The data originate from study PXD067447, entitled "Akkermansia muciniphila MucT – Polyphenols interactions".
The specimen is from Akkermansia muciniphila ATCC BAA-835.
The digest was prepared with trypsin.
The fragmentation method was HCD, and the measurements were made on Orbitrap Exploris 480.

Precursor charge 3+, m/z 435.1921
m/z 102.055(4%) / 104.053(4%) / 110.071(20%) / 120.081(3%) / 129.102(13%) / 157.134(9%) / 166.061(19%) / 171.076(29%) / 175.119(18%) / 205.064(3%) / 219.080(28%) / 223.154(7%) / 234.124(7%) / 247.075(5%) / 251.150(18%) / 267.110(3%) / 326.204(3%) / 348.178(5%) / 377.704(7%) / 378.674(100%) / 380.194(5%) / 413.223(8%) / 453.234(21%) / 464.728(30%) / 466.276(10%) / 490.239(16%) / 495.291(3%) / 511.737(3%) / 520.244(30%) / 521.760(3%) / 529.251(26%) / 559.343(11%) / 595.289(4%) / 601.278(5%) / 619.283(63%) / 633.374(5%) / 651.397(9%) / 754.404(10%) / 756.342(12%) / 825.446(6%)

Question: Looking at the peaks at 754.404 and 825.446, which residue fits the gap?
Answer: Taking the difference yields 71.042, in agreement with alanine (A), residue mass 71.037.

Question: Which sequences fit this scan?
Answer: {"DMECACGKYKR": 0.99}

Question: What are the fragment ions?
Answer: {"102.055": "Imm-E", "104.053": "Imm-M", "175.119": "y1+", "219.080": "a2+", "247.075": "b2+", "326.204": "y5++", "377.704": "y6++", "413.223": "y7++", "464.728": "y8++", "466.276": "y3+", "520.244": "y9-H2O++", "529.251": "y9++", "651.397": "y5+", "754.404": "y6+", "825.446": "y7+"}